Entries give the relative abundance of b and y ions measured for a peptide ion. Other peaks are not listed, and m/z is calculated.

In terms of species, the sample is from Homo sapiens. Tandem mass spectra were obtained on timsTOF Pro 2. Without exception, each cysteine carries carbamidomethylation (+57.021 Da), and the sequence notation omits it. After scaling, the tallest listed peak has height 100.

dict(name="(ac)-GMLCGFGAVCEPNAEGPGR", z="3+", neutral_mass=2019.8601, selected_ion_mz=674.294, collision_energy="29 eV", mz=np.array([515.257, 700.337, 797.390, 961.421, 1095.442]), intensity=np.array([43, 100, 81, 90, 39]), ann=["y5", "y7", "y8", "y18^2", "b10"])

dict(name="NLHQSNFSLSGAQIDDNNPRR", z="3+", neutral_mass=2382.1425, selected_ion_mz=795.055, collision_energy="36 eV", mz=np.array([328.683, 365.193, 386.196, 443.710, 493.252, 564.281, 580.284, 593.286, 599.800, 628.805, 656.359, 671.827, 692.834, 694.327, 728.369, 771.386, 771.885, 841.395, 845.419, 886.413, 902.440, 928.427, 945.956, 1009.986, 1041.511, 1078.515, 1105.023, 1127.555, 1128.543, 1255.614, 1256.602, 1342.646]), intensity=np.array([31, 63, 59, 41, 37, 58, 42, 33, 32, 39, 24, 44, 29, 21, 28, 15, 30, 22, 24, 27, 50, 10, 100, 96, 19, 43, 30, 24, 21, 5, 13, 5]), ann=["y5^2", "b3", "y6^2", "y7^2", "b4", "y9^2", "b5", "b11^2", "y10^2", "b12^2", "y5", "y12^2", "b13^2", "b6", "y13^2", "y6", "y14^2", "b7", "y15^2", "y7", "y16^2", "b8", "y17^2", "y18^2", "b9", "y19^2", "b20^2", "y9", "b10", "y11", "b12", "y12"])

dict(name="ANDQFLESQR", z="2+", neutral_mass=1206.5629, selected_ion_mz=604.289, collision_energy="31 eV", mz=np.array([301.114, 303.178, 390.210, 429.173, 519.252, 576.241, 632.336, 689.325, 779.405, 818.368, 905.400, 907.463, 1022.490, 1033.458, 1136.533]), intensity=np.array([30, 17, 32, 14, 83, 13, 79, 12, 100, 17, 22, 32, 28, 7, 7]), ann=["b3", "y2", "y3", "b4", "y4", "b5", "y5", "b6", "y6", "b7", "b8", "y7", "y8", "b9", "y9"])

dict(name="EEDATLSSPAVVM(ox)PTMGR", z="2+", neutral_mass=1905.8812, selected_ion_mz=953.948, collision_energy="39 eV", mz=np.array([374.119, 546.204, 561.281, 659.288, 708.317, 746.320, 807.385, 833.352, 906.454, 1001.442, 1074.543, 1100.511, 1161.575, 1199.579, 1248.608, 1361.692]), intensity=np.array([74, 67, 66, 50, 99, 58, 79, 48, 100, 36, 76, 51, 71, 32, 71, 54]), ann=["b3", "b5", "y5", "b6", "y6", "b7", "y7", "b8", "y8", "b10", "y10", "b11", "y11", "b12", "y12", "y13"])

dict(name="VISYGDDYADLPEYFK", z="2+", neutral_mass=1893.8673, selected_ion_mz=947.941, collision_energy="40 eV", mz=np.array([213.160, 294.181, 300.192, 457.245, 463.255, 520.277, 586.287, 635.304, 683.340, 750.330, 796.424, 911.451, 913.394, 982.488, 984.431, 1099.458, 1145.551, 1212.542, 1260.578, 1375.605, 1432.627, 1682.722]), intensity=np.array([59, 22, 46, 22, 32, 34, 20, 9, 100, 34, 86, 38, 9, 41, 26, 8, 18, 9, 18, 50, 54, 52]), ann=["b2", "y2", "b3", "y3", "b4", "b5", "y4", "b6", "y5", "b7", "y6", "y7", "b8", "y8", "b9", "b10", "y9", "b11", "y10", "y11", "y12", "y14"])

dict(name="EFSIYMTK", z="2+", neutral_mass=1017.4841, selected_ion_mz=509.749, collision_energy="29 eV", mz=np.array([248.160, 277.118, 364.150, 379.201, 477.234, 542.264, 640.298, 655.348, 742.380, 889.449]), intensity=np.array([22, 10, 5, 15, 7, 98, 6, 22, 100, 17]), ann=["y2", "b2", "b3", "y3", "b4", "y4", "b5", "y5", "y6", "y7"])

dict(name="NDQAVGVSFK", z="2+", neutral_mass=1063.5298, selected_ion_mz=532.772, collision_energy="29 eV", mz=np.array([230.077, 294.181, 358.136, 381.213, 429.173, 480.282, 528.241, 537.303, 585.263, 636.372, 684.331, 707.409, 771.363, 835.467, 950.494]), intensity=np.array([10, 14, 37, 16, 30, 8, 7, 51, 9, 64, 10, 100, 9, 26, 6]), ann=["b2", "y2", "b3", "y3", "b4", "y4", "b5", "y5", "b6", "y6", "b7", "y7", "b8", "y8", "y9"])

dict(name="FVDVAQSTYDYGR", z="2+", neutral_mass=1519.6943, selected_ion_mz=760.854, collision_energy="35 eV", mz=np.array([232.140, 247.144, 362.171, 395.204, 461.239, 510.231, 532.277, 660.335, 673.294, 747.367, 774.342, 848.415, 861.374, 989.432, 1011.478, 1060.469, 1159.538, 1274.565]), intensity=np.array([31, 16, 45, 21, 52, 20, 20, 45, 31, 11, 18, 24, 100, 59, 15, 65, 30, 24]), ann=["y2", "b2", "b3", "y3", "b4", "y4", "b5", "b6", "y5", "b7", "y6", "b8", "y7", "y8", "b9", "y9", "y10", "y11"])

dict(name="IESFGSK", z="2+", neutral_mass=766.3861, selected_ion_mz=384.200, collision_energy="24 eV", mz=np.array([243.134, 291.166, 330.166, 438.235, 525.267, 621.288, 654.309]), intensity=np.array([15, 20, 16, 14, 100, 19, 54]), ann=["b2", "y3", "b3", "y4", "y5", "b6", "y6"])